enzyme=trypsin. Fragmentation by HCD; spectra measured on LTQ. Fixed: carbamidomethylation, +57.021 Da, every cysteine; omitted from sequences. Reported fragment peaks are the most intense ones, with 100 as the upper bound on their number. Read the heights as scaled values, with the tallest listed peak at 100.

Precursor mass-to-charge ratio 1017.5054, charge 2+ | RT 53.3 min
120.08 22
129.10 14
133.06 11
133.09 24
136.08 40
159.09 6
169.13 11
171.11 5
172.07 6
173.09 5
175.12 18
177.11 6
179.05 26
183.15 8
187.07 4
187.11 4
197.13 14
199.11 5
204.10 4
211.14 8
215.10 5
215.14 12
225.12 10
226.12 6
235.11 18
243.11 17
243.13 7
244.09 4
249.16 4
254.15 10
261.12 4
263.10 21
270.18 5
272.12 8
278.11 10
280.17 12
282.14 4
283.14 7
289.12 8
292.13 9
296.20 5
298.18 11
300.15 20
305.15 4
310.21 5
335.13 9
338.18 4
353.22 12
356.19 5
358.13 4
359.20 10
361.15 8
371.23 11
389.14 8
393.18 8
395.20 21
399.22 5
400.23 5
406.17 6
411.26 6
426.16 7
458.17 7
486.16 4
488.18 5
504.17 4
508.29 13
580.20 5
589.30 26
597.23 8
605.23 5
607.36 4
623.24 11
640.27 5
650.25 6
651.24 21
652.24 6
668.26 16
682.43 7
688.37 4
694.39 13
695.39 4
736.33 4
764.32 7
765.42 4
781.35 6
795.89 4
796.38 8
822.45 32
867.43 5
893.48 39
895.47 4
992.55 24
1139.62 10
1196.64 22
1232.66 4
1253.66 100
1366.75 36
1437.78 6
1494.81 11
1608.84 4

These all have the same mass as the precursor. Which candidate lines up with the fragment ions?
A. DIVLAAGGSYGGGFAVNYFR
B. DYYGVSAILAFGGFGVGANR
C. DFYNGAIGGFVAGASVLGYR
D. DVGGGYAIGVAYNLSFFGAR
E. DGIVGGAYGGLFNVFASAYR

C, i.e. DFYNGAIGGFVAGASVLGYR. Matched b and y ions: 1 for A, 1 for B, 22 for C, 3 for D and 2 for E.

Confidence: very high
Fragment ions:
y1: 175.12
y2: 338.18
y3: 395.20
y4: 508.29
y5: 607.36
y6: 694.39
y7: 765.42
y8: 822.45
y9: 893.48
y10: 992.55
y11: 1139.62
y12: 1196.64
y13: 1253.66
y14: 1366.75
y15: 1437.78
y16: 1494.81
y17: 1608.84
b2: 263.10
b3: 426.16
b5: 597.23
b6: 668.26
b7: 781.35
b5-NH3: 580.20
b6-H2O: 650.25
b6-NH3: 651.24
b7-NH3: 764.32
a2: 235.11
a6: 640.27
internal IG: 171.11
internal NG: 172.07
internal SV: 187.11
internal NGA: 243.11
internal VLG: 270.18
internal YN: 278.11
internal YNG: 335.13
internal NGAI: 356.19
internal ASVL: 371.23
immonium F: 120.08
immonium Y: 136.08